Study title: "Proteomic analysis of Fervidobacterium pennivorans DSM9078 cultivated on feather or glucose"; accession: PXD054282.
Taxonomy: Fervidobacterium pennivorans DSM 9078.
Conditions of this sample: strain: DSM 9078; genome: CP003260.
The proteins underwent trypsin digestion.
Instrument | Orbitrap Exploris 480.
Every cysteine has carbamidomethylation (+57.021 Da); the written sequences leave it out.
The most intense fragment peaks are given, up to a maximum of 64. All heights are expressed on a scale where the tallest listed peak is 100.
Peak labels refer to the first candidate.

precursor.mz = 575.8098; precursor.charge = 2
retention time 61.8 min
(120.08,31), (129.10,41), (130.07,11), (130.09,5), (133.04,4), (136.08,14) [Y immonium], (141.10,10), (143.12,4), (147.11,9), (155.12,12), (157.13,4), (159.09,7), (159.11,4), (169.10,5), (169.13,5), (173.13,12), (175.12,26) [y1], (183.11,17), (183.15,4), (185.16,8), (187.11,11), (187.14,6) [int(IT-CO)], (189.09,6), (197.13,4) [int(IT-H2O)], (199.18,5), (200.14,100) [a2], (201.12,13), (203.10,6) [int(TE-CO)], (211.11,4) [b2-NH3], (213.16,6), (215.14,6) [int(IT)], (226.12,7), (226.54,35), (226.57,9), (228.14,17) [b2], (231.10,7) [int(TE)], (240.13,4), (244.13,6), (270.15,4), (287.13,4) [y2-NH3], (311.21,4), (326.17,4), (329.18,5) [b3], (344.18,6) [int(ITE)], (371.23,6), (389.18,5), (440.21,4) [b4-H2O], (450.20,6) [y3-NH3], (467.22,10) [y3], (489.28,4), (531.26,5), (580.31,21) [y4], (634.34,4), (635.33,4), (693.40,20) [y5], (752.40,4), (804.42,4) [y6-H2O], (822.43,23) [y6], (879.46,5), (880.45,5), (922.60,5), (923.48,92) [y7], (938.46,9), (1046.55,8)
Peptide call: NITEIIYER, probability 99%
Modified residues: none
Theoretical neutral mass: 1149.6030 Da
Organism: Fervidobacterium pennivorans
Stretches of unproven order: N1-I2, Y7-E8